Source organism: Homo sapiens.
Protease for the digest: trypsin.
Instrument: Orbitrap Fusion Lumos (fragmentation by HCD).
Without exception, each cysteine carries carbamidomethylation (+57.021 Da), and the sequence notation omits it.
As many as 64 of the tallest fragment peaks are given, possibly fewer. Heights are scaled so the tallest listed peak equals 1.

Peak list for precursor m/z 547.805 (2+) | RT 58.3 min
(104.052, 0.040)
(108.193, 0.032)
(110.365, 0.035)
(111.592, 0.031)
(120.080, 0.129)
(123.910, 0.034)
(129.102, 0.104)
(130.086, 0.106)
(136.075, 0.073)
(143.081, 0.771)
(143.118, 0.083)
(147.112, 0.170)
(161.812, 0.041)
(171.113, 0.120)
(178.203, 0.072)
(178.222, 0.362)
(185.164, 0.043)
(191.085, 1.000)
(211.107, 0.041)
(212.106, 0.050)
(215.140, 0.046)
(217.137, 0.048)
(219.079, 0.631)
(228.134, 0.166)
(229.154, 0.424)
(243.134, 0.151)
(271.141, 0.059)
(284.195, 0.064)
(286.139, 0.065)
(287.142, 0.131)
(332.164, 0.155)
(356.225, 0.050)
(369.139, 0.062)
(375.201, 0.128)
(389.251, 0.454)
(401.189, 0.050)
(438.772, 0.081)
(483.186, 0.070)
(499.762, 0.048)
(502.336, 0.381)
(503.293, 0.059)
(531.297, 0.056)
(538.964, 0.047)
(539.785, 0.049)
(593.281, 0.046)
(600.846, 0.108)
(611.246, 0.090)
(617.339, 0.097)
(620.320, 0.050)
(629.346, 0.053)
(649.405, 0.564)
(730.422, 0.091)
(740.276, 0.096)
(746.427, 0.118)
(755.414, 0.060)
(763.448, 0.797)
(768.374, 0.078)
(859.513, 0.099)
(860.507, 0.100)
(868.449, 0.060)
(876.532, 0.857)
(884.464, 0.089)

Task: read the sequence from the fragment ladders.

The precursor has m/z 547.805 and charge 2+, which gives a neutral mass of 1093.595 Da.

Reading from the C-terminal end, the y series starts at water plus a proton (19.018):
y1 147.112: +128.094 = K
y? 389.251: +242.139 = possibly E + L/I, or K + N
y? 502.336: +113.085 = L/I
y? 649.405: +147.069 = F
y? 763.448: +114.043 = N
y? 876.532: +113.084 = L/I
Spacing between the final y ion and MH+: 218.07 = possibly A + M(+15.99), or M + S

b ladder, read from the N-terminal end, beginning with a proton (1.007):
b2 219.079: +218.072 = possibly A + M(+15.99), or M + S
b3 332.164: +113.085 = L/I
b5 593.281: +261.117 = possibly F + N
Last b -> MH+ - H2O (whole peptide): 483.31 = a gap that this step does not resolve

Reading, N- to C-terminus: <gap 218.072>LNFL<gap 242.139>K (unresolved stretches are given as masses). Any L could be I.

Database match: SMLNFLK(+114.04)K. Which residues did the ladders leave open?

Gap 218.072 -> SM (218.073)
Gap 242.139 -> K(+114.04) (242.138)
Total: 1093.595 Da calculated, 1093.595 Da from the precursor.

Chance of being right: 99%
Peak annotations: 147.112 is y1 +K | 389.251 is y2 +K(+114.04) | 502.336 is y3 +L | 649.405 is y4 +F | 763.448 is y5 +N | 876.532 is y6 +L | 438.772 is y6++ | 219.079 is b2 +SM | 332.164 is b3 +L | 593.281 is b5 +NF | 129.102 is y1-H2O | 130.086 is y1-NH3 | 746.427 is y5-NH3 | 859.513 is y6-NH3 | 191.085 is a2 | 228.134 is int(LN) | 375.201 is int(LNF) | 617.339 is int(NFLK(+114.04)) | 104.052 is immonium M | 120.080 is immonium F